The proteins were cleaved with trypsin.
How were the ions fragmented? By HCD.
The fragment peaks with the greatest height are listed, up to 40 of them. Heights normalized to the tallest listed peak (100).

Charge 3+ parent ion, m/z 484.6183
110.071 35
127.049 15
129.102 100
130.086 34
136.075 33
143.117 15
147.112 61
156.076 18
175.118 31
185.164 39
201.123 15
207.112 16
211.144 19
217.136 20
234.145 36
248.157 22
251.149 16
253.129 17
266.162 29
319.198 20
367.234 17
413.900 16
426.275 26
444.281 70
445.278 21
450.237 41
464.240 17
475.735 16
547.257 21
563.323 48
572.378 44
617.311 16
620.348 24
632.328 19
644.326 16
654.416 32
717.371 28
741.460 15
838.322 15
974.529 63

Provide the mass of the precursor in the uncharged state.
Neutral mass: 1450.833 Da; formula: (m/z − 1.00728) × 3.

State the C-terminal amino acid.
It is lysine (K).

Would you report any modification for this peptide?
The answer is no.

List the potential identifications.
VLHKPTNVIMATK (0.99)

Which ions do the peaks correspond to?
mz,ion
147.11,y1
248.16,y2
319.20,y3
450.24,y4
563.32,y5
974.53,y9
620.35,y11 2+
413.90,y11 3+
129.10,y1-H2O
130.09,y1-NH3
185.16,a2
110.07,imm(H)